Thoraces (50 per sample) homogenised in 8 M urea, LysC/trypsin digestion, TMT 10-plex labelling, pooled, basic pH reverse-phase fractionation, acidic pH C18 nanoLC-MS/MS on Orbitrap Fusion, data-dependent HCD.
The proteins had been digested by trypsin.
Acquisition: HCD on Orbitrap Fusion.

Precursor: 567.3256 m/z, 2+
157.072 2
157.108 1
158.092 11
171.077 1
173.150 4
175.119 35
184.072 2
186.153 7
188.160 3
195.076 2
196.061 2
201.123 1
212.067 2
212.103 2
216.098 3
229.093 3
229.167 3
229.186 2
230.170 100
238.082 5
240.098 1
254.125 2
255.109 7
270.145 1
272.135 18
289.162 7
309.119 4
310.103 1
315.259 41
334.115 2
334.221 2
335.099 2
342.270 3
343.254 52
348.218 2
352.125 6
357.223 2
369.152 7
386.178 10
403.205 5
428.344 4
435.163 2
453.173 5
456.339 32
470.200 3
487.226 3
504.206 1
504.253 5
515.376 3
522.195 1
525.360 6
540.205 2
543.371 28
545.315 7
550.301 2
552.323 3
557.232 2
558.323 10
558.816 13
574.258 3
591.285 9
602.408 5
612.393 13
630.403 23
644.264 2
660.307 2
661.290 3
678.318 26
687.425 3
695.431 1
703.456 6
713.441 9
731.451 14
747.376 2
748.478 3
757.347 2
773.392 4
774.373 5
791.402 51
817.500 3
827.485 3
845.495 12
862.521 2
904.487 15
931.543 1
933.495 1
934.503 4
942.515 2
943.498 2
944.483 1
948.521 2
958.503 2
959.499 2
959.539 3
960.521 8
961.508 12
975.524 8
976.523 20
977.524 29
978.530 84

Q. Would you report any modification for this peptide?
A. Yes, this peptide has a TMT 6/10/11-plex tag on the N-terminus.

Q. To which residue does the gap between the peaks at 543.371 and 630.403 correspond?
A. Gap of 87.032 observed, consistent with residue mass 87.032 for serine (S).

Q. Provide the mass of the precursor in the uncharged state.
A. The neutral mass is 1132.637 Da, from (m/z − 1.00728) × 2.

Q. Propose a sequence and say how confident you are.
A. (tmt)-ILSSTNNR (prob. 99%)

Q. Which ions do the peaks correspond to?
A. 175.12 [y1], 289.16 [y2], 403.21 [y3], 504.25 [y4], 591.29 [y5], 678.32 [y6], 791.40 [y7], 343.25 [b1], 456.34 [b2], 543.37 [b3], 630.40 [b4], 731.45 [b5], 845.50 [b6], 959.54 [b7], 157.11 [y1-H2O], 158.09 [y1-NH3], 272.14 [y2-NH3], 386.18 [y3-NH3], 487.23 [y4-NH3], 574.26 [y5-NH3], 660.31 [y6-H2O], 661.29 [y6-NH3], 773.39 [y7-H2O], 774.37 [y7-NH3], 525.36 [b3-H2O], 612.39 [b4-H2O], 713.44 [b5-H2O], 827.49 [b6-H2O], 942.52 [b7-NH3], 315.26 [a1], 428.34 [a2], 515.38 [a3], 602.41 [a4], 703.46 [a5], 817.50 [a6], 931.54 [a7], 558.32 [p-H2O++], 558.82 [p-NH3++], 201.12 [int. LS], 216.10 [int. TN], 229.09 [int. NN], 230.17 [tag ion]

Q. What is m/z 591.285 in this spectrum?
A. The ion y5 gives the peak at m/z 591.285; it corresponds to the last 5 residues (STNNR), charge 1+.